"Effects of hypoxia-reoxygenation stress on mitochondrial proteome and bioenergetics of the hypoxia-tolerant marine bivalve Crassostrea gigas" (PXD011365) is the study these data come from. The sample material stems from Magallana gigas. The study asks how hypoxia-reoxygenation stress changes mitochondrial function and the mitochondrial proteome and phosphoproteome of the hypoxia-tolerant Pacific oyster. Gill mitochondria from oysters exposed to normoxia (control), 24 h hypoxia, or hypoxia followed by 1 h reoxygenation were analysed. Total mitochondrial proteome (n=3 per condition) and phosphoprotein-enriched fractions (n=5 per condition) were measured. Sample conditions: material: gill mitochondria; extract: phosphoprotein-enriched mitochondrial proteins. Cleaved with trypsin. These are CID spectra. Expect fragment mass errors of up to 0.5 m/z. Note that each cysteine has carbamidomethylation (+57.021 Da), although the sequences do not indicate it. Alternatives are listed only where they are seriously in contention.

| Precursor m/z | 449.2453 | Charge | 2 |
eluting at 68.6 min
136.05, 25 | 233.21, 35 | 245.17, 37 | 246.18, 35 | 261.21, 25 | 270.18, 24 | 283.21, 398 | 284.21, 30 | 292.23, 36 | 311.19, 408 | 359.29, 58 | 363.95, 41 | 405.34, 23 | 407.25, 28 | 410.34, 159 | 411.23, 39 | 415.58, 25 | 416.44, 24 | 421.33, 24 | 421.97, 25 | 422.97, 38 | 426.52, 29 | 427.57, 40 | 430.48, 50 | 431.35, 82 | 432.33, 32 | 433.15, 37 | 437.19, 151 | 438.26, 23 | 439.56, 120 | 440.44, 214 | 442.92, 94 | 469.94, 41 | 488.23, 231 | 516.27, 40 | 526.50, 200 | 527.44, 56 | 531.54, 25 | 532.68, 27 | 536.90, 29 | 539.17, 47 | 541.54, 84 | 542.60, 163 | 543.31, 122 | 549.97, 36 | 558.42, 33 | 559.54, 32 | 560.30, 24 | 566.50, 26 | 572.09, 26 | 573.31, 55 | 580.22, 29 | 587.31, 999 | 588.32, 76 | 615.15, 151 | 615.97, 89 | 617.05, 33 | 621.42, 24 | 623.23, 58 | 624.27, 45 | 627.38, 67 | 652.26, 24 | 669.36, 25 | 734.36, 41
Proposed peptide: YFVEIAR (confidence 99%)
Calculated monoisotopic mass: 896.4756 Da | Precursor mass error: +0.5 ppm | Matched intensity: 51% | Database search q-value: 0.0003 | Order taken from the database: A6-R7
Annotated peaks:
587.31 y5
311.19 b2
283.21 a2
488.23 y4
440.44 precursor-H2O++
410.34 b3
588.32 y5 M+1
359.29 y3
539.17 b4
734.36 y6
411.23 b3 M+1
246.18 y2
652.26 b5